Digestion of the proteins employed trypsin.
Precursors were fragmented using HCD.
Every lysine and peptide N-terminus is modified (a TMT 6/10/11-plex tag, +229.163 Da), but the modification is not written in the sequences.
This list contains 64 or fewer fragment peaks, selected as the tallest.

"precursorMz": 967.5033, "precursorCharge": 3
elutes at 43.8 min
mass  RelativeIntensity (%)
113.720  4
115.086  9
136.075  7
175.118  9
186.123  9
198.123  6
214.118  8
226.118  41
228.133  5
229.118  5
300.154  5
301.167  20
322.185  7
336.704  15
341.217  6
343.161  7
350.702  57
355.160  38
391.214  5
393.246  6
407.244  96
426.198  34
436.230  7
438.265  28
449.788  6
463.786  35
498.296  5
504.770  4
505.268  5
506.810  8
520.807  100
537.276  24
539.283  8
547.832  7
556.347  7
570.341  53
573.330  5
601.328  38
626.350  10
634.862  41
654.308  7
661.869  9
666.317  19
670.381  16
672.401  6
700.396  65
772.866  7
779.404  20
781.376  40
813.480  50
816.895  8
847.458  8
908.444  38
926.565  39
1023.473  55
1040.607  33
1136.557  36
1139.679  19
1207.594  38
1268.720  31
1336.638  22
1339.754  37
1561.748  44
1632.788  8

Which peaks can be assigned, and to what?
175.118 [y1 +R], 322.185 [y2 +F], 436.230 [y3 +N], 537.276 [y4 +T], 666.317 [y5 +E], 779.404 [y6 +L], 908.444 [y7 +E], 1023.473 [y8 +D], 1136.557 [y9 +I], 1207.594 [y10 +A], 1336.638 [y11 +E], 1561.748 [y13 +PQ], 781.376 [y13²⁺], 1632.788 [y14 +A], 816.895 [y14²⁺], 438.265 [b2 +AH], 601.328 [b3 +Y], 301.167 [b3²⁺], 700.396 [b4 +V], 350.702 [b4²⁺], 813.480 [b5 +L], 407.244 [b5²⁺], 926.565 [b6 +L], 463.786 [b6²⁺], 1040.607 [b7 +N], 520.807 [b7²⁺], 1139.679 [b8 +V], 570.341 [b8²⁺], 1268.720 [b9 +E], 634.862 [b9²⁺], 1339.754 [b10 +A], 670.381 [b10²⁺], 847.458 [b13²⁺ +PQE], 772.866 [y13-NH3²⁺], 626.350 [b9-NH3²⁺], 661.869 [b10-NH3²⁺], 573.330 [a3], 672.401 [a4], 186.123 [int NV-CO], 198.123 [int PQ-CO], 214.118 [int NV], 226.118 [int PQ], 228.133 [int LN], 229.118 [int VE], 300.154 [int VEA], 341.217 [int LLN], 343.161 [int NVE], 355.160 [int PQE], 426.198 [int EAPQ], 539.283 [int PQEAI], 654.308 [int PQEAID], 136.075 [immonium Y]

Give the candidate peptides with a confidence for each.
1. AHYVLLNVEAPQEAIDELETNFR	very likely, 90%

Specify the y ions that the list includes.
y1, y2, y3, y4, y5, y6, y7, y8, y9, y10, y11, y13 and y14.

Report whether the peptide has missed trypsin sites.
No site was missed.

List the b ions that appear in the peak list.
b2, b3, b4, b5, b6, b7, b8, b9, b10 and b13.